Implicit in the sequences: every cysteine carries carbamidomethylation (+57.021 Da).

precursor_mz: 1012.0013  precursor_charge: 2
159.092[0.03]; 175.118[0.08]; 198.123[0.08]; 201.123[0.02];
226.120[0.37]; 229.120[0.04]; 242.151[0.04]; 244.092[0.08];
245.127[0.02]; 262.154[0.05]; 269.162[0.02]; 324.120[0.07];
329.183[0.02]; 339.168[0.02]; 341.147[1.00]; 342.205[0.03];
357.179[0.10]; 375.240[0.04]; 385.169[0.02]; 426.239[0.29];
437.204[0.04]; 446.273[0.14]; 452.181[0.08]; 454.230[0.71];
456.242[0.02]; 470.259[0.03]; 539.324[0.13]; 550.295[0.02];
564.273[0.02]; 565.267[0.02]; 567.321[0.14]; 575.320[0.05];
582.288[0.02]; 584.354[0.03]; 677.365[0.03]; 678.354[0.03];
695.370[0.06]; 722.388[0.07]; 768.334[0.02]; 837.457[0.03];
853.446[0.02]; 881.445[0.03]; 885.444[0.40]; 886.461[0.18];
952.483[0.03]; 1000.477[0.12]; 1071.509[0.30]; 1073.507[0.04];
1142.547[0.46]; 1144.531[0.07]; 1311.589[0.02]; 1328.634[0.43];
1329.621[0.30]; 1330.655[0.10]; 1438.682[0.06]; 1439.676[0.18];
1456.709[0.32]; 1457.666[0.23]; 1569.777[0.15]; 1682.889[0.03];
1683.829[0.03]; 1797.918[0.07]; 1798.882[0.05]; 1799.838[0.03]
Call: PQDLIQWAADYFEALSR
Probability: 99%
Mods: none
Elemental formula: C93H135N23O28
Calculated monoisotopic mass: 2021.9847 Da
Error: +1.7 ppm
Explained intensity: 81%
Cleavages seen: 15 of 16
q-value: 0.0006
Source protein: Ropporin-1A (ROPN1, Q9HAT0)
Taxon: Homo sapiens
Specificity: one end was not made by the enzyme
Residues whose order the peaks leave open: P1-Q2
Fragment ions:
mz,ion
341.147,b3
454.230,b4
1142.547,y10
1328.634,y11
885.444,y7
226.120,b2
1456.709,y12
1071.509,y9
426.239,a4
1439.676,y12-17
1569.777,y13
567.321,b5
446.273,y4
539.324,a5
1000.477,y8
357.179,int QDL
175.118,y1
198.123,a2
244.092,int QD
722.388,y6
324.120,b3-17
1438.682,y12-18
695.370,b6
262.154,y2
575.320,y5
375.240,y3
437.204,b4-17
229.120,int DL
242.151,int IQ
677.365,b6-18
470.259,int QDLI
881.445,b7
159.092,imm W
678.354,b6-17
342.205,int DLI
952.483,b8
550.295,b5-17
201.123,int LS
1311.589,y11-17
245.127,y2-17

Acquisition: The sample was prepared from Homo sapiens. The proteins had been digested by trypsin. These spectra were measured on Q Exactive HF.